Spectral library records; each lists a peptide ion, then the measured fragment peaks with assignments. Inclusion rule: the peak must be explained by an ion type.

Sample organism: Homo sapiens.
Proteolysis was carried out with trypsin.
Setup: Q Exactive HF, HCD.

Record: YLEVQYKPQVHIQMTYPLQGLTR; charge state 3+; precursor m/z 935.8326
110.07,281 imm. H
136.08,520 imm. Y
175.12,119 y(1)
201.12,116 int EV-28
226.12,85 int PQ
228.13,185 int VQ
229.12,88 int EV
242.15,87 int IQ
243.13,132 int LE
249.16,999 a(2)
277.15,810 b(2)
292.16,142 int YK
339.17,109 int EVQ-18
357.18,158 int EVQ
406.20,923 b(3)
446.28,99 y(4)
462.25,92 int PQVH
477.27,122 a(4)
505.27,238 b(4)
575.33,97 int PQVHI
633.33,144 b(5)
693.36,307 b(11)^2+
749.91,99 b(12)^2+
779.41,168 y(13)^2+
784.47,815 y(7)
796.38,131 b(6)
800.76,122 y(20)^3+
813.94,221 b(13)^2+
814.44,258 b(13)^2+ M+1
843.78,172 y(21)^3+
879.46,92 b(14)^2+
881.48,86 y(22)^3+
920.97,133 b(15)-18^2+
930.16,108 parent-17^3+
941.51,789 y(16)^2+
947.53,352 y(8)
1005.55,329 y(17)^2+
1048.58,481 y(9)
1087.09,394 y(18)^2+
1142.61,345 y(19)-17^2+
1151.13,232 y(19)^2+
1179.62,442 y(10)
1200.66,202 y(20)^2+
1248.67,170 b(10)
1265.18,179 y(21)^2+
1290.65,86 y(11)-17
1307.68,678 y(11)
1420.76,303 y(12)
1557.82,195 y(13)
1882.02,156 y(16)
Estimated probability: 99%

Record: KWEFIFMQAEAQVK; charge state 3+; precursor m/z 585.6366
101.07,295 imm. Q
102.06,171 imm. E
104.05,496 imm. M
120.08,999 imm. F
129.10,657 y(1)-18
130.09,117 y(1)-17
147.11,276 y(1)
246.18,125 y(2)
378.21,97 y(7)-18^2+
444.22,99 b(3)
445.28,161 y(4)
574.32,187 y(5)
591.30,167 b(4)
645.36,453 y(6)
647.34,119 y(11)-18^2+
704.38,364 b(5)
756.39,214 y(7)-17
773.41,215 y(7)
851.45,315 b(6)
904.46,142 y(8)
Estimated probability: 99%

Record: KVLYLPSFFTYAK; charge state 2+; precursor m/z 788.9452
120.08,287 imm. F
129.10,999 y(1)-18
136.08,354 imm. Y
147.11,117 y(1)
201.12,76 y(2)-17
218.15,83 y(2)
228.17,80 b(2)
313.26,80 a(3)
323.24,83 b(3)-18
341.26,93 b(3)
381.21,83 y(3)
482.26,110 y(4)
504.32,75 b(4)
589.41,74 a(5)
617.40,110 b(5)
960.48,641 y(8)
1073.57,211 y(9)
1349.71,199 y(11)
1350.71,205 y(11) M+1
Estimated probability: 99%